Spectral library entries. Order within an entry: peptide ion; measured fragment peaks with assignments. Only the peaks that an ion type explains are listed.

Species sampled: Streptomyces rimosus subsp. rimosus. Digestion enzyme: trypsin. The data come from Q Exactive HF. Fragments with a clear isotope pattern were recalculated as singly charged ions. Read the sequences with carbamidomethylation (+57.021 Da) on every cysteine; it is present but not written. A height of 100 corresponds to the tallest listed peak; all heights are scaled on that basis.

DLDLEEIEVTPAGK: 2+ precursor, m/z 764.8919
129.103 9 y1-H2O
147.113 7 y1
201.124 74 a2
204.135 15 y2
215.139 7 internal LE-CO
229.119 48 b2
243.134 16 internal LE
259.093 7 internal EE
344.146 74 b3
358.162 9 internal DLE
372.179 8 internal LEE
372.224 100 y4
457.228 8 b4
473.272 37 y5
487.204 8 internal DLEE
586.273 9 b5
701.389 39 y7
715.314 10 b6
814.469 23 y8
943.512 27 y9
1072.553 28 y10
1185.639 7 y11
1300.668 8 y12
Match probability: 99%

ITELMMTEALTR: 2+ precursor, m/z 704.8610
102.056 15 immonium E
104.054 12 immonium M
175.119 36 y1
187.145 30 a2
197.129 48 b2-H2O
215.140 34 b2
231.098 18 internal TE
326.171 62 b3-H2O
344.182 43 b3
460.289 19 y4
589.332 20 y5
690.380 46 y6
821.420 93 y7
952.461 100 y8
1065.546 51 y9
1194.589 48 y10
1295.637 19 y11
Match probability: 99%

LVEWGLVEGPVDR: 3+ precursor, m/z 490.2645
102.055 18 immonium E
158.092 19 y1-NH3
159.092 9 immonium W
175.119 100 y1
185.165 15 a2
243.637 9 y4²⁺
290.146 11 y2
486.266 11 y4
543.289 45 y5
672.330 34 y6
771.401 9 y7
Match probability: 99%